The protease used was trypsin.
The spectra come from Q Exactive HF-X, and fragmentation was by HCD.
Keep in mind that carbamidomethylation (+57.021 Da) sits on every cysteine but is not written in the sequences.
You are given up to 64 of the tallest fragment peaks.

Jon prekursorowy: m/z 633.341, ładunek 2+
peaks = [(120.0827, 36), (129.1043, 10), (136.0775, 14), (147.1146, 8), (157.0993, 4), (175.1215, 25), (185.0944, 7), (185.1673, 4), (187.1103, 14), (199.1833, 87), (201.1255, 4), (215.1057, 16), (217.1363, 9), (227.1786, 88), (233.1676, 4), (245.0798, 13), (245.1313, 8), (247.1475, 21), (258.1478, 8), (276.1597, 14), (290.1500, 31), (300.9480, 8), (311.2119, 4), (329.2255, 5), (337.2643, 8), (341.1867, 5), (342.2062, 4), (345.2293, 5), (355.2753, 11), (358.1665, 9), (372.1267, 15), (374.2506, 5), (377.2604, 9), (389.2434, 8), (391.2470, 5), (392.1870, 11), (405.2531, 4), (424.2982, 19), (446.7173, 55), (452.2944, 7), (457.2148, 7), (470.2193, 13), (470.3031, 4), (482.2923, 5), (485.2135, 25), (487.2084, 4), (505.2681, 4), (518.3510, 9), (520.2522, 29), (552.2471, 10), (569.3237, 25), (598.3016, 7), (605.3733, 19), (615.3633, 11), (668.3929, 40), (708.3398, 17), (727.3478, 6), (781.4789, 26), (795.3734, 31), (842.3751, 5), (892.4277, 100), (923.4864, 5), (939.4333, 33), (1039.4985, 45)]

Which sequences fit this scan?
1. IIFPSGVFDDR (99%)

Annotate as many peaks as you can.
  175.1215 y(1)
  290.1500 y(2)
  552.2471 y(4)
  708.3398 y(6)
  795.3734 y(7)
  892.4277 y(8)
  446.7173 y(8)++
  1039.4985 y(9)
  520.2522 y(9)++
  227.1786 b(2)
  374.2506 b(3)
  615.3633 b(6)
  199.1833 a(2)
  129.1043 internal GV-CO
  157.0993 internal GV
  185.0944 internal PS
  217.1363 internal FP-CO
  245.1313 internal FP
  247.1475 internal VF
  341.1867 internal PSGV
  120.0827 imm F

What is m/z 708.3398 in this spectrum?
At m/z 708.3398: y(6), corresponding to the last 6 residues (GVFDDR), charge 1+.